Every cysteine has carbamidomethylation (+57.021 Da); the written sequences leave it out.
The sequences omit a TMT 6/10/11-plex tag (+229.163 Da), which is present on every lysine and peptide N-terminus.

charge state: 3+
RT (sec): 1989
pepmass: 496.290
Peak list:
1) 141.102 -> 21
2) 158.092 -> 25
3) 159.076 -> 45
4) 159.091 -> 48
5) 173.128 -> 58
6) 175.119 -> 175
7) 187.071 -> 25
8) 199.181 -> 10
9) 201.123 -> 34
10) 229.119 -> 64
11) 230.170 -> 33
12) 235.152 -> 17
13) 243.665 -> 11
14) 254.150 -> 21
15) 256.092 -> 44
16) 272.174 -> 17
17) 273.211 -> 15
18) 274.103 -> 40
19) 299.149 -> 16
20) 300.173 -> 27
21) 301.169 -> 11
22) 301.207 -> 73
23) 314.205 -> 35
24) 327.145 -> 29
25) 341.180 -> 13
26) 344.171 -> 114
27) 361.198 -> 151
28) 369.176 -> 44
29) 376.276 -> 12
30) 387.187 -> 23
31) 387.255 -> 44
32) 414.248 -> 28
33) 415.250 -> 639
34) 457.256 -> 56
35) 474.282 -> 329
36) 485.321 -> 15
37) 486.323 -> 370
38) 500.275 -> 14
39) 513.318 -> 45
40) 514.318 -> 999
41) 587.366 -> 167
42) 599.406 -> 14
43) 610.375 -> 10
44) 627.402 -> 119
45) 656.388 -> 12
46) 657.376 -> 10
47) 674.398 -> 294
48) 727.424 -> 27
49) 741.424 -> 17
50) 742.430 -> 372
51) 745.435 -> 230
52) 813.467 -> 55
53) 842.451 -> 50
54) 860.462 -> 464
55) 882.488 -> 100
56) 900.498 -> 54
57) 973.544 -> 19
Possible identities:
1. ANVLDASILWR (confidence 99%)
Modified residues: only the fixed ones | Chemical formula: C65[13C]4H112N17[15N]O18 | Calculated monoisotopic mass: 1485.8507 Da | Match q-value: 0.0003 | Neutral mass: 1485.848 Da
Ions assigned:
158.092: y1-NH3
159.076: internal AS
159.091: imm(W)
173.128: internal SI-CO
175.119: y1
187.071: internal DA
201.123: internal SI
229.119: internal LD
230.170: cleaved tag
256.092: internal DAS-H2O
272.174: internal LW-CO
273.211: a1
274.103: internal DAS
300.173: internal LW
301.207: b1
314.205: internal SIL
344.171: y2-NH3
361.198: y2
387.187: internal LDAS
387.255: a2
415.250: b2
457.256: y3-NH3
474.282: y3
486.323: a3
514.318: b3
587.366: y4
599.406: a4
610.375: b4-NH3
627.402: b4
656.388: y5-H2O
657.376: y5-NH3
674.398: y5
727.424: y6-H2O
742.430: b5
745.435: y6
813.467: b6
842.451: y7-H2O
860.462: y7
882.488: b7-H2O
900.498: b7
973.544: y8

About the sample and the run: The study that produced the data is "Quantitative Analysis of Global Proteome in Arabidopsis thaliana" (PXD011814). The biological material was derived from Arabidopsis thaliana. The sample: material: seedling. Enzyme used for proteolysis: trypsin. Fragmentation: HCD; instrument: Q Exactive.